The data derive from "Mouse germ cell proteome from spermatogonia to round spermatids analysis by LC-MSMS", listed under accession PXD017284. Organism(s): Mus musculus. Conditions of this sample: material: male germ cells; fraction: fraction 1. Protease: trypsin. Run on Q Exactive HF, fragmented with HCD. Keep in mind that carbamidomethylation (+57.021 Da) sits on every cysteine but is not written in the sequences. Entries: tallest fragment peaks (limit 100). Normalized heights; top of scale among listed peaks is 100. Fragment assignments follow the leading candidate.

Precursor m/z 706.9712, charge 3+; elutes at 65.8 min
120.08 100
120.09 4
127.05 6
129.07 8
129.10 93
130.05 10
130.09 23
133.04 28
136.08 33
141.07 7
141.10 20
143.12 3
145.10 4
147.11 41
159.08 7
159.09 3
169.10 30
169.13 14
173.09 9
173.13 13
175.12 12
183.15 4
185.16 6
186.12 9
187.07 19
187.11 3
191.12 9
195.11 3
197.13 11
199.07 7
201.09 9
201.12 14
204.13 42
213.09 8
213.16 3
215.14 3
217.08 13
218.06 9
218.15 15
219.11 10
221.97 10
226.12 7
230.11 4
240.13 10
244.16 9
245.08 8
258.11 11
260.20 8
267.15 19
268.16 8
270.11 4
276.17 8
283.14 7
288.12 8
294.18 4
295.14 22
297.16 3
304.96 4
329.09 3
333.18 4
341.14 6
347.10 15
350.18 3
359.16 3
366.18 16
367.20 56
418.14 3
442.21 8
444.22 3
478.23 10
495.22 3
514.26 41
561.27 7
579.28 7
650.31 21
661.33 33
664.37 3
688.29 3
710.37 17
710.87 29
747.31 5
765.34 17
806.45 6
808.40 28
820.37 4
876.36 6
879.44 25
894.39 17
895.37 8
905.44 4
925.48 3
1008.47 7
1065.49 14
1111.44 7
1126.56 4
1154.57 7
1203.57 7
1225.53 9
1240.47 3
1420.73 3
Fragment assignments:
m/z 147.11: y1
m/z 204.13: y2
m/z 367.20: y3
m/z 514.26: y4
m/z 661.33: y5
m/z 808.40: y6
m/z 879.44: y7
m/z 1008.47: y8
m/z 1225.53: y10
m/z 478.23: b4
m/z 579.28: b5
m/z 650.31: b6
m/z 765.34: b7
m/z 894.39: b8
m/z 1111.44: b10
m/z 1240.47: b11
m/z 129.10: y1-H2O
m/z 130.09: y1-NH3
m/z 186.12: y2-H2O
m/z 187.11: y2-NH3
m/z 561.27: b5-H2O
m/z 145.10: int. TA-CO
m/z 159.08: int. GE-CO
m/z 173.09: int. TA
m/z 187.07: int. GE
m/z 191.12: int. AF-CO
m/z 201.09: int. EA
m/z 217.08: int. N[+0.9840]E-CO
m/z 218.06: int. CG
m/z 219.11: int. AF
m/z 245.08: int. N[+0.9840]E
m/z 258.11: int. GEA
m/z 267.15: int. FF-CO
m/z 270.11: int. GET-H2O
m/z 288.12: int. GET
m/z 295.14: int. FF
m/z 329.09: int. ECG-H2O
m/z 347.10: int. ECG
m/z 359.16: int. GETA
m/z 366.18: int. AFF
m/z 418.14: int. CGEA
m/z 442.21: int. FFF
m/z 495.22: int. EAFF
m/z 120.08: Imm-F
m/z 133.04: Imm-C(cam)
m/z 136.08: Imm-Y
What it could be:
1. KYGETAN[+0.9840]ECGEAFFFYGK (99%)
Mods: deamidation on N7 | Elemental formula: C97H131N21O31S | Precursor mass error: -5.8 ppm | Share of listed intensity explained: 67% | Protein match: Nuclear autoantigenic sperm protein (Nasp, Q99MD9) | Position in protein: 76-93 | Neutral mass: 2117.892 Da